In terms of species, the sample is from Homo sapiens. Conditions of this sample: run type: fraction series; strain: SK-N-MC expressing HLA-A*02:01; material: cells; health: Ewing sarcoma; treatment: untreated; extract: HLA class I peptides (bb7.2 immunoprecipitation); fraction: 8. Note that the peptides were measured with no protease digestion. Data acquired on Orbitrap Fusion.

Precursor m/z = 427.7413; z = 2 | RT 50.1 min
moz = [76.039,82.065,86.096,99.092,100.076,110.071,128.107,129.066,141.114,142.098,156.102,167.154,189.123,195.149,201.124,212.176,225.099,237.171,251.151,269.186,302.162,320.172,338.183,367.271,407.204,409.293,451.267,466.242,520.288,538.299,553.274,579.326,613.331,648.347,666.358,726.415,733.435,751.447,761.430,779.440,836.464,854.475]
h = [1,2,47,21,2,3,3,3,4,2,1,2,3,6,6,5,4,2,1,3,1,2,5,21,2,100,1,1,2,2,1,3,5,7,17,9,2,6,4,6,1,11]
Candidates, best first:
  GAISHLSLG [99%]
Elemental formula: C37H63N11O12 | Calculated mass: 853.4658 Da | Intensity explained: 41% | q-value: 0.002 | Protein's organism: Homo sapiens | Order taken from the database: G1-A2, S4-H5
Peaks accounted for: 76.039 is y1, 189.123 is y2, 613.331 is y6, 726.415 is y7, 129.066 is b2, 466.242 is b5, 579.326 is b6, 666.358 is b7, 779.440 is b8, 648.347 is b7-18, 761.430 is b8-18, 751.447 is a8, 854.475 is precursor, 320.172 is internal-ISH-18, 338.183 is internal-ISH, 451.267 is internal-ISHL, 86.096 is imm L/I, 110.071 is imm H